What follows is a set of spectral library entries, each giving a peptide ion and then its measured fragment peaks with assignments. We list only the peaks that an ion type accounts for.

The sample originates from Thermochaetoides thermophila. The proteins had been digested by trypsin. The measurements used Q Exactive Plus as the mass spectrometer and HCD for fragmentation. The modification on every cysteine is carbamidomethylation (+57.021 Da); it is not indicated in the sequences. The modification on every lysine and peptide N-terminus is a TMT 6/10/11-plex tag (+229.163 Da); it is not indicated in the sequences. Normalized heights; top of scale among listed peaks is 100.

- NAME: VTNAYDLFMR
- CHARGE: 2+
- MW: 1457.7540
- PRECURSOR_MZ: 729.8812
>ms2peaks
- 893.456|100 b6+
- 566.311|82 y4+
- 1130.527|52 y9+
- 230.170|47 cleaved tag
- 1006.539|35 b7+
- 175.119|33 y1+
- 329.238|25 b1+
- 615.365|22 b4+
- 301.243|21 a1+
- 120.080|18 imm F
- 721.372|17 p-NH3++
- 1153.608|17 b8+
- 289.132|14 y2-NH3+
- 544.328|12 b3+
- 1029.479|12 y8+
- 778.428|9 b5+
- 430.285|9 b2+
- 915.437|8 y7+
- 720.878|8 p-H2O++
- 136.075|8 imm Y
- 436.200|7 y3-NH3+
- 844.400|7 y6+
- 1284.636|7 b9+
- 681.339|5 y5+
- 158.092|5 y1-NH3+
- 587.373|4 a4+
- 453.227|4 y3+
- 306.159|4 y2+
- 279.097|4 int(YD)
- 1125.609|4 a8+
- 104.053|4 imm M
- 876.426|3 b6-NH3+
- 664.311|3 y5-NH3+
- 1012.449|3 y8-NH3+
//
Conf.: very high, 99%

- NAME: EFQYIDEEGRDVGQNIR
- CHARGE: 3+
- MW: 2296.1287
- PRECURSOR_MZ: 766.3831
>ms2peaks
- 636.817|100 y11++
- 1025.513|62 b6+
- 634.339|57 b3+
- 797.403|50 b4+
- 507.774|46 y9++
- 686.393|46 y6+
- 175.119|40 y1+
- 1005.473|38 b15++
- 806.378|36 b11++
- 230.170|34 cleaved tag
- 760.712|30 p-NH3+++
- 969.968|29 y16++
- 572.296|29 y10++
- 587.325|25 y5+
- 359.212|24 b1+
- 801.421|23 y7+
- 948.952|22 b14++ isotope
- 136.075|22 imm Y
- 760.379|17 p-H2O+++
- 506.280|17 b2+
- 948.453|16 b14++
- 1062.006|16 b16++
- 997.523|16 y9-NH3+
- 910.486|15 b5+
- 1154.553|15 b7+
- 331.217|11 a1+
- 749.363|11 b10++ isotope
- 1283.601|9 b8+
- 1126.557|9 y10-NH3+
- 748.865|9 b10++
- 627.812|9 y11-H2O++
- 884.422|8 b13++
- 1370.625|8 y12-NH3+
- 896.937|8 y15++ isotope
- 832.405|8 y14++
- 856.409|7 b12++ isotope
- 120.081|7 imm F
- 288.203|6 y2+
- 769.407|6 a4+
- 896.435|6 y15++
- 996.961|6 b15-NH3++
- 855.912|6 b12++
- 385.218|6 y3-NH3+
- 606.344|6 a3+
- 276.133|5 int(FQ)
- 158.092|5 y1-NH3+
//
Conf.: very high, 99%

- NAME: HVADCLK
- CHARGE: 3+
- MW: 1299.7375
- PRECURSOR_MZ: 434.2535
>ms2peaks
- 376.275|100 y1+
- 367.228|97 b1+
- 230.170|49 cleaved tag
- 489.359|48 y2+
- 652.361|36 b4+
- 466.297|27 b2+
- 326.684|21 b4++
- 649.389|21 y3+
- 133.043|16 imm C(cam)
- 764.416|14 y4+
- 110.071|14 imm H
- 339.233|12 a1+
- 537.334|12 b3+
- 233.652|10 b2++
- 184.118|7 b1++
- 269.170|7 b3++
- 812.393|5 b5+
- 784.398|4 a5+
- 438.301|4 a2+
//
Conf.: very high, 99%